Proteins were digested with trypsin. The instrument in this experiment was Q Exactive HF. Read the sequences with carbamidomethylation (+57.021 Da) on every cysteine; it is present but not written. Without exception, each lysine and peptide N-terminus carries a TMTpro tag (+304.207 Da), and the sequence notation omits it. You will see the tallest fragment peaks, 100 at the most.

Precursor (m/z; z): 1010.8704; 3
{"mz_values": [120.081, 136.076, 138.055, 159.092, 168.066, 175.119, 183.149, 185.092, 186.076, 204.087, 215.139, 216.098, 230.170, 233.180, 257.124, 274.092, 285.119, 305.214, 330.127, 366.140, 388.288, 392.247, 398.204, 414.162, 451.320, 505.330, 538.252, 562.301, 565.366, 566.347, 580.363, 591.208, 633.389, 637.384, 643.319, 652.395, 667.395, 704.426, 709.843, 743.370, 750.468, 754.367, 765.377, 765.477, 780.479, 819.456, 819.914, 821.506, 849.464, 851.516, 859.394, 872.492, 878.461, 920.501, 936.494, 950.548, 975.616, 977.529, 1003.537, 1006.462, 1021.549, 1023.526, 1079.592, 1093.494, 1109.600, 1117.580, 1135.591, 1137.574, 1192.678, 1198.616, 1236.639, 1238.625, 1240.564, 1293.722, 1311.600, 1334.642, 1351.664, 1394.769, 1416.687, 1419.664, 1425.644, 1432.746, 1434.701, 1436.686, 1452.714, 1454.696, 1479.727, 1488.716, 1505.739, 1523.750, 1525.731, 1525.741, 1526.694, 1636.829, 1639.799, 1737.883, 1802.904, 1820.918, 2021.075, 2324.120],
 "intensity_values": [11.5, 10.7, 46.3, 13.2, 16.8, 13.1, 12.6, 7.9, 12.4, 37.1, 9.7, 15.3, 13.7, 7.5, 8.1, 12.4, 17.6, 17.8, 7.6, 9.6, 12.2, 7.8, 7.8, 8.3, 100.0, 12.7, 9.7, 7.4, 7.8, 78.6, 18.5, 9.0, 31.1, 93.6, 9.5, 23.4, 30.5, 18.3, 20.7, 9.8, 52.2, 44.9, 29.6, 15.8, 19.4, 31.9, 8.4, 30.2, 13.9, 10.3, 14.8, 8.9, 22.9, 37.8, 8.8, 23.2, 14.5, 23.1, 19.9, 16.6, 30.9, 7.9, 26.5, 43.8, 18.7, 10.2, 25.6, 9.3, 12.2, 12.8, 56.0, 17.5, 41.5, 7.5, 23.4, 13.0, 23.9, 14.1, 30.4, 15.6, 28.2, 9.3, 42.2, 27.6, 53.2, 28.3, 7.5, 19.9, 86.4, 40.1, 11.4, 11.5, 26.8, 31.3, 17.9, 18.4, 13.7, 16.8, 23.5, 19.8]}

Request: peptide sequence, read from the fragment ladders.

From precursor m/z 1010.8704 and charge 3+, the neutral mass comes to 3029.589 Da.

With water plus a proton (19.018) as the starting point, the y ladder from the C-terminus reads:
y1 451.320: +432.302 = K(+304.21)
y2 566.347: +115.027 = D
y3 637.384: +71.037 = A
y4 750.468: +113.084 = L/I
y5 821.506: +71.038 = A
y6 950.548: +129.042 = E
y7 1079.592: +129.044 = E
y8 1192.678: +113.086 = L/I
y9 1293.722: +101.044 = T
y10 1394.769: +101.047 = T
From: last y ion; to: whole peptide (MH+); difference: 1635.83 = an unread stretch

The b ladder begins at 1.007 (a proton) and is read from the N-terminus:
b1 392.247: +391.240 = S with the terminal +304.21
b2 505.330: +113.083 = L/I
b3 633.389: +128.059 = Q
b4 704.426: +71.037 = A
b5 819.456: +115.030 = D
b6 920.501: +101.045 = T
b7 1021.549: +101.048 = T
b8 1135.591: +114.042 = N
b9 1236.639: +101.048 = T
b10 1351.664: +115.025 = D
b11 1452.714: +101.050 = T
b12 1523.750: +71.036 = A
b13 1636.829: +113.079 = L/I
b14 1737.883: +101.054 = T

It matches SLQADTTNTDTALTTLEEALADK, which is 3029.590 Da by calculation. The ladders do not distinguish L from I.

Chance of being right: 99%
Assigned peaks:
y1 451.32
y3 637.38
b12-H2O 1505.74
y2 566.35
b9 1236.64
b11 1452.71
y4 750.47
b11-H2O 1434.70
b12 1523.75
b6 920.50
b5 819.46
b13 1636.83
b3 633.39
b7 1021.55
y5 821.51
y7 1079.59
b8 1135.59
b10 1351.66
y6 950.55
b7-H2O 1003.54
b14 1737.88
b4 704.43
whole tag 305.21
b15-H2O 1820.92
TN internal 216.10
y10 1394.77
b10-NH3 1334.64
b2 505.33
y8 1192.68
b8-H2O 1117.58
LT internal 215.14
b1 392.25
y9 1293.72